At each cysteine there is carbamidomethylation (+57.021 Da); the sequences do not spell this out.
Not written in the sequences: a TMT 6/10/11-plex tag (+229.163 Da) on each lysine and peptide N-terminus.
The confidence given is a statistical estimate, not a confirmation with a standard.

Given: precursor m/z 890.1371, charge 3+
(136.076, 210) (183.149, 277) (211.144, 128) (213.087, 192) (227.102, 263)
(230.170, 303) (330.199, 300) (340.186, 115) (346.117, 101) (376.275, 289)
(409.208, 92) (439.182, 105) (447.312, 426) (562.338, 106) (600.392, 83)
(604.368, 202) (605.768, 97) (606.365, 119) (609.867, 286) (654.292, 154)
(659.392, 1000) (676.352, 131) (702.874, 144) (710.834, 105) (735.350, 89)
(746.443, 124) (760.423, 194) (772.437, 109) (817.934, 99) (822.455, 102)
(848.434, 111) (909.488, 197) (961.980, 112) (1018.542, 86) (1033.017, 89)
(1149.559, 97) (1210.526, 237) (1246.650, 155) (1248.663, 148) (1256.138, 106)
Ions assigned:
y1 +K 376.275
y3 +PM 604.368
y5 +AA 746.443
y7++ +KD 609.867
y9++ +WD 760.423
y10++ +D 817.934
b4 600.392
b6 +GD 772.437
b9 +FN[+0.9840]D 1149.559
b13++ 961.980
b15++ +AA 1033.017
cleaved tag 230.170
Best match: ASLVGDFN[+0.9840]DWDKDAAPMK
Chance of being right: 90%
Molecular formula: C111[13C]12H189N24[15N]3O36S
Monoisotopic mass: 2667.3823 Da
Matched intensity: 27%
Bonds covered: 8 of 17
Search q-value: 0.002
Species: Oceanidesulfovibrio marinus
Residues whose order the peaks leave open: A1-V4, G5-D6, F7-N8, W10-D11, K12-D13, P16-M17

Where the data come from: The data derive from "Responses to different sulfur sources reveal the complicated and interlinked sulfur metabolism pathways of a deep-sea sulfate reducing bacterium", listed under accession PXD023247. Biological source: Oceanidesulfovibrio marinus. The sample: run type: fraction series; strain: CS1; material: cells. Digestion was done with trypsin. Acquisition details: instrument Q Exactive Plus, fragmentation HCD.